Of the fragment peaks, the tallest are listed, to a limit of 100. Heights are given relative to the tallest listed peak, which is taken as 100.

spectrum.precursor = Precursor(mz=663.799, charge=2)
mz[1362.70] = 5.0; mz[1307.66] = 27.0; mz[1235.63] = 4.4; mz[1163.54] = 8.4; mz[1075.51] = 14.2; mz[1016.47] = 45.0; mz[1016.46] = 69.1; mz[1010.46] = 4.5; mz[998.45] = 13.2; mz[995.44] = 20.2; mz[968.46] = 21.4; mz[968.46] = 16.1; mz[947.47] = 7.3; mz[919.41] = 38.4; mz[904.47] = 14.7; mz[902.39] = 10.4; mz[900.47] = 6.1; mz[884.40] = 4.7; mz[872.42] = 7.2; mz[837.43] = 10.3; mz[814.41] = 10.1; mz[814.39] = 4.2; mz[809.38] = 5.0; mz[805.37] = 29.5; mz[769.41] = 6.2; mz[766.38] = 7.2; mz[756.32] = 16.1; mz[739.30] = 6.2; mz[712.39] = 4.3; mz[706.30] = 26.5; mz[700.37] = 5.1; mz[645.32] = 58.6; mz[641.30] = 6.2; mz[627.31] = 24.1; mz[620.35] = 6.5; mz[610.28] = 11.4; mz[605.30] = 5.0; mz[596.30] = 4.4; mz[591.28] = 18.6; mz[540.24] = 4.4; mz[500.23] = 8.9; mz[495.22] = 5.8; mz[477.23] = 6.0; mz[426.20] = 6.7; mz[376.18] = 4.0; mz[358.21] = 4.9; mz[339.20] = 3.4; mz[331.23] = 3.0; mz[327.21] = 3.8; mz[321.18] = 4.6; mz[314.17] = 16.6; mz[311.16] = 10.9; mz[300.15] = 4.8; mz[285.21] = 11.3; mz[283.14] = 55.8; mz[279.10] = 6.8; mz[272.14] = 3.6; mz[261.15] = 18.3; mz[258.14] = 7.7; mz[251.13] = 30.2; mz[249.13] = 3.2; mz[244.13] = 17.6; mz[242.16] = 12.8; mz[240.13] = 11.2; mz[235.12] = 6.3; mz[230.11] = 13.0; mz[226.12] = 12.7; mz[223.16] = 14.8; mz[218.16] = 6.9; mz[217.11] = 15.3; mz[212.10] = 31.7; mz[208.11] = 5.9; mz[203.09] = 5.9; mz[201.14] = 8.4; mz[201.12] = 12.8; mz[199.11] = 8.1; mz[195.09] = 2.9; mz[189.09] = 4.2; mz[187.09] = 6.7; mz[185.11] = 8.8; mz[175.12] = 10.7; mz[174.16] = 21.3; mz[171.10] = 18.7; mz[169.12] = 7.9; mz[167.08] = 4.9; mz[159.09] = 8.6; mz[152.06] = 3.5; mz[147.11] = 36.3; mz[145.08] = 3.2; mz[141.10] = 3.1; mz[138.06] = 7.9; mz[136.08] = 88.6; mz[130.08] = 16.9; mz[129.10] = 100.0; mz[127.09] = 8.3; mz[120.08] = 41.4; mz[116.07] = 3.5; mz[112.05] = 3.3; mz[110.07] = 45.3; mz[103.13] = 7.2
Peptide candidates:
#1 YFPNVDNTDNK | 99%
Modified residues: none | Monoisotopic mass: 1325.5888 Da | Explained intensity: 37% | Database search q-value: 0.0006 | Observed mass: 1325.583 Da | Order not fixed by the main ion series: N10-K11
Fragment ions: 120.08 is immonium F, 129.10 is y1-H2O, 136.08 is immonium Y, 261.15 is y2, 283.14 is a2, 376.18 is y3, 426.20 is int(PNVD), 477.23 is y4, 500.23 is y9-NH3++, 540.24 is int(PNVDN), 591.28 is y5, 706.30 is y6, 805.37 is y7, 902.39 is y8-NH3, 919.41 is y8, 998.45 is y9-H2O, 1016.46 is y9, 1163.54 is y10

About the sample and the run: The peptides result from digestion with trypsin.